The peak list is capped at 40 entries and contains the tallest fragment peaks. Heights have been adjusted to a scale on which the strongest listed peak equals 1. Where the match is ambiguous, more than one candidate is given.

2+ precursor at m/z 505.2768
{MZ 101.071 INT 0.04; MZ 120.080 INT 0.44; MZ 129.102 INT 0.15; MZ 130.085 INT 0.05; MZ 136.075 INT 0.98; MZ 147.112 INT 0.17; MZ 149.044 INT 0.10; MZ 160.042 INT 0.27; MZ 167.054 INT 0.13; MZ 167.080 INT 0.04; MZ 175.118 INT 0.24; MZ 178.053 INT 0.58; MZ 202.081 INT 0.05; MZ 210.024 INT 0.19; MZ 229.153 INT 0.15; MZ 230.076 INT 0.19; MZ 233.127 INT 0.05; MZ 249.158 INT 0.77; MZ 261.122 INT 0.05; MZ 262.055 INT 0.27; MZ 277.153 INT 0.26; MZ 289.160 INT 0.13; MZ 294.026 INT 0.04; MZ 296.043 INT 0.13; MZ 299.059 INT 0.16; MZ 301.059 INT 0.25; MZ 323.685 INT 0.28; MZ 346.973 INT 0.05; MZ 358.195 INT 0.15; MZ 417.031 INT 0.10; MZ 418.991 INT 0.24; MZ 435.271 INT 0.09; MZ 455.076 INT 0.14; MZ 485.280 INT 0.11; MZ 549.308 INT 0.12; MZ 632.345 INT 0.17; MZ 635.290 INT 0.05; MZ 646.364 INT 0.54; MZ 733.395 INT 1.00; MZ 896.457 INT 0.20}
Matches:
1) LYSPNFLR | almost certain
Theoretical neutral mass: 1008.5393 Da; Backbone bonds with an ion: 6 of 7; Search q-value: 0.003; Observed mass: 1008.539 Da; Stretches of unproven order: F6-L7
Ion assignments:
* 120.080 = F immonium
* 136.075 = Y immonium
* 175.118 = y(1)
* 249.158 = a(2)
* 277.153 = b(2)
* 323.685 = y(5)++
* 358.195 = y(6)-H2O++
* 435.271 = y(3)
* 549.308 = y(4)
* 646.364 = y(5)
* 733.395 = y(6)
* 896.457 = y(7)

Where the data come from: Species listed for the study: Dictyostelium discoideum and Salmonella enterica subsp. enterica serovar Typhimurium str. 14028S. Sample conditions: fraction: gel slice 4. The proteins were cleaved with trypsin. The fragmentation method was HCD, and the measurements were made on Q Exactive.